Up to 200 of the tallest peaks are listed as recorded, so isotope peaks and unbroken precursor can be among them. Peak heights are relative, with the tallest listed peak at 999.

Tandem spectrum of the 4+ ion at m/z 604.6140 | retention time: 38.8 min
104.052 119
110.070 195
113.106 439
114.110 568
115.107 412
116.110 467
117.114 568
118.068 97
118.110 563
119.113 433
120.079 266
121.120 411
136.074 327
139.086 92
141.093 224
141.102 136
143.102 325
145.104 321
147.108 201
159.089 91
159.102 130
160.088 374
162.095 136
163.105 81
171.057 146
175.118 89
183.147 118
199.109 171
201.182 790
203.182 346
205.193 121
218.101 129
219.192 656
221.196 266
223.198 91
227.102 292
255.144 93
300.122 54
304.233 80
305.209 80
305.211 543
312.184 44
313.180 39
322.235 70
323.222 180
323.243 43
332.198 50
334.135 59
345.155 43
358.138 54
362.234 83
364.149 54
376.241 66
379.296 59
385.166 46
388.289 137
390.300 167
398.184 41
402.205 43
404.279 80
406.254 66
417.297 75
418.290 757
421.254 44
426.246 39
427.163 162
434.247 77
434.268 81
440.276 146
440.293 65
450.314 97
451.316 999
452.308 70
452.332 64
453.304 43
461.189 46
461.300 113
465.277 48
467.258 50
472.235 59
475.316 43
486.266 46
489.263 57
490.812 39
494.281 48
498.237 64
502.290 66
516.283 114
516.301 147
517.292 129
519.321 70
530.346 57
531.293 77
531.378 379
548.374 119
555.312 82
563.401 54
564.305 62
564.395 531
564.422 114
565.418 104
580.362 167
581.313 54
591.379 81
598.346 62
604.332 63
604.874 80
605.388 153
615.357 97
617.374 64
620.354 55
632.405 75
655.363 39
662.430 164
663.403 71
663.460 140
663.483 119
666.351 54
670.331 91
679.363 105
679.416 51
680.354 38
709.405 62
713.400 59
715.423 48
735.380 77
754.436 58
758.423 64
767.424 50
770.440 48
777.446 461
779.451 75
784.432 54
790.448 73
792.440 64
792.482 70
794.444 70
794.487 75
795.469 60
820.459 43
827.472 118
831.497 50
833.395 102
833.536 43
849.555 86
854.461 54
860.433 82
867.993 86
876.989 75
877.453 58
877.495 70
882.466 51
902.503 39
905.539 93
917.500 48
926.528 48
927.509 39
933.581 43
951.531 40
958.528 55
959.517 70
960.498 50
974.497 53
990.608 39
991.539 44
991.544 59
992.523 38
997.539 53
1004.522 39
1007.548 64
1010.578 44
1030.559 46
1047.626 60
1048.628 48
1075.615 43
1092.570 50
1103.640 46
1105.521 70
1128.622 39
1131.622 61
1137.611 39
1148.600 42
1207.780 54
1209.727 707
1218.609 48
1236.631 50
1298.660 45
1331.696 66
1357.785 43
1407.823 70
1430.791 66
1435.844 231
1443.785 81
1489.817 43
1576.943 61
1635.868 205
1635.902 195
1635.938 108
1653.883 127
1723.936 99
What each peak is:
451.316  y1
564.395  y2
663.460  y3
849.555  y5
490.812  y6++
418.290  b1
531.378  b2
662.430  b3
777.446  b4
1209.727  b5
1435.844  b7
1653.883  b9
827.472  b9++
876.989  b10++
926.528  b11++
709.405  b7-H2O++
1635.902  b9-H2O
867.993  b10-H2O++
917.500  b11-H2O++
390.300  a1
358.138  internal PEM
104.052  imm M
305.211  cleaved tag
113.106  tag reporter
114.110  tag reporter
115.107  tag reporter
116.110  tag reporter
117.114  tag reporter
118.110  tag reporter
119.113  tag reporter
121.120  tag reporter
877.495  b10++ iso1
Proposed peptide: [+304.2054]-ILMDK[+304.2054]PEMSVVLK[+304.2054] (near certain)
Modified residues: an iTRAQ 8-plex tag on the N-terminus, an iTRAQ 8-plex tag on K5 and an iTRAQ 8-plex tag on K13
Elemental formula: C88[13C]21H191N24[15N]3O28S2
Explained intensity: 39%
Bonds covered: 11 of 12
Source protein: Puromycin-sensitive aminopeptidase (Npepps, Q11011)
Taxon: Mus musculus

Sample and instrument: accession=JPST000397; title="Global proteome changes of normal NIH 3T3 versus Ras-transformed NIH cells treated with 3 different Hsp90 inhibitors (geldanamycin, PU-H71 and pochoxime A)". The specimen is from Mus musculus. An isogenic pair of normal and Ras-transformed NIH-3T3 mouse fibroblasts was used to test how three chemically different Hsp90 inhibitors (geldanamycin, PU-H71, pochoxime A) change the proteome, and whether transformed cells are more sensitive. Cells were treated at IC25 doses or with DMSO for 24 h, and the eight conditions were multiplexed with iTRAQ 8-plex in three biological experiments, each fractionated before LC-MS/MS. Conditions of this sample: material: cultured fibroblast cells; time: 24 h treatment; medium: DMEM with 10% fetal bovine serum; mixed in run: normal NIH-3T3 and Ras-transformed NIH-3T3 cells treated with vehicle (DMSO), geldanamycin, PU-H71 or pochoxime A. Protease: trypsin. Source instrument: TripleTOF 5600.